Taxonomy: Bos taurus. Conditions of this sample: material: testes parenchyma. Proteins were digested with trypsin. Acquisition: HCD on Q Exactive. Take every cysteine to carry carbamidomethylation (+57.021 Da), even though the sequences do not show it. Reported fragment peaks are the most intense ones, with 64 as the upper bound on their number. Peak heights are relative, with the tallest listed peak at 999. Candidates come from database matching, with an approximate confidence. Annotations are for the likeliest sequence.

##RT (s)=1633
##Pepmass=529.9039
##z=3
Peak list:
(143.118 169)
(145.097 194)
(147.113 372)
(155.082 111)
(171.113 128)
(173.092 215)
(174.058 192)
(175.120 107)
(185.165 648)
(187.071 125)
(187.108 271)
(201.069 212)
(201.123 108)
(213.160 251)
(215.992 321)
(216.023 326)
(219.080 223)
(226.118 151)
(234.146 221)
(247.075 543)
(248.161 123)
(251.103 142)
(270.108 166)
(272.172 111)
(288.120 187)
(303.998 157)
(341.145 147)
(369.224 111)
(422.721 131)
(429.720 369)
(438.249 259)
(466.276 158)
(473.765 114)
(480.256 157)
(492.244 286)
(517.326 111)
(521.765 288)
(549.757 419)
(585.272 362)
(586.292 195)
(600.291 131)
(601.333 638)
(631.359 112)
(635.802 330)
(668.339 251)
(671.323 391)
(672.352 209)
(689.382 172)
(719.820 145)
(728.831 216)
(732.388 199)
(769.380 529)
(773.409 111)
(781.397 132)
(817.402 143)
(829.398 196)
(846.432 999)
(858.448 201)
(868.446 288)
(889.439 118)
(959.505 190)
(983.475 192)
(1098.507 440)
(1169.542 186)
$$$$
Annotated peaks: 147.113 [y1]; 466.276 [y3]; 668.339 [y5]; 769.380 [y6]; 868.446 [y7]; 983.475 [y8]; 492.244 [y8^2]; 1098.507 [y9]; 549.757 [y9^2]; 1169.542 [y10]; 585.272 [y10^2]; 635.802 [y11^2]; 671.323 [y12^2]; 728.831 [y13^2]; 247.075 [b2]; 719.820 [y13-18^2]; 219.080 [a2]; 270.108 [int(DAT-18)]; 288.120 [int(DAT)]
Top candidate: MDATAN(+0.98)DVTSDRYK
Est. probability: 99%
Competing matches: none close
Mods: deamidation on N6 | Calculated mass: 1586.6883 Da | Explained intensity: 37% | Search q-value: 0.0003 | Protein match: Protein disulfide-isomerase A4 (PDIA4, Q29RV1) | Residues: 581-594 | Organism: Bos taurus | Measured neutral mass: 1586.690 Da